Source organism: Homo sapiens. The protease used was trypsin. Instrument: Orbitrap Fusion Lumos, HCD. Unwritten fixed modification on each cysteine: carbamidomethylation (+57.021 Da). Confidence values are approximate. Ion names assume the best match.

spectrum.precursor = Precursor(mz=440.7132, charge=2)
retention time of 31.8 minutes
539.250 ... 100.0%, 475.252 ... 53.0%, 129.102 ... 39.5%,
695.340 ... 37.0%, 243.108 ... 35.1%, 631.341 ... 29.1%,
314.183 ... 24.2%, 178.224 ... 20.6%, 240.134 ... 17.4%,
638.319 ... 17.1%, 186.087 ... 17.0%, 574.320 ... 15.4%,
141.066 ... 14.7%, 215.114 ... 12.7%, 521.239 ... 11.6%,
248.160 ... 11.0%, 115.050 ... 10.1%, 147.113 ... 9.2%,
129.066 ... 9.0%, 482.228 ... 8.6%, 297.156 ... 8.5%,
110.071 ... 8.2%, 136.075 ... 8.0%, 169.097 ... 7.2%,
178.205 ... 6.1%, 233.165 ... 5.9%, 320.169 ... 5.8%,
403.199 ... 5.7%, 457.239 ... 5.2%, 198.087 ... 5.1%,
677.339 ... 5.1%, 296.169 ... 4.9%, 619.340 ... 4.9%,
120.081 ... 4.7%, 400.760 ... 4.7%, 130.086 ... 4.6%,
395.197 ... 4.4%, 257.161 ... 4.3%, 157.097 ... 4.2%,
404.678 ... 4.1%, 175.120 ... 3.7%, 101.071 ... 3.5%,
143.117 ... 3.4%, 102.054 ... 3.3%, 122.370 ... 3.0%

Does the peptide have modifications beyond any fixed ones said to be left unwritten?
Yes, record oxidation on M8.

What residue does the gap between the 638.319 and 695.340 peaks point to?
The separation is 57.021, consistent with glycine (G) at residue mass 57.021.

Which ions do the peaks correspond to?
  147.11 y1
  248.16 y2
  395.20 y3
  482.23 y4
  539.25 y5
  638.32 y6
  695.34 y7
  115.05 b2
  186.09 b3
  243.11 b4
  129.10 y1-H2O
  130.09 y1-NH3
  475.25 y5-CH4SO
  521.24 y5-H2O
  574.32 y6-CH4SO
  631.34 y7-CH4SO
  403.20 y9-H2O++
  215.11 a4
  101.07 int(GA-CO)
  129.07 int(GA)
  157.10 int(GV)

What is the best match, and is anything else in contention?
1) GGAGVGSM[+15.9949]TK	99%

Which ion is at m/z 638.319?
Peak m/z 638.319 -> y6: the last 6 residues (VGSMTK), charge 1+.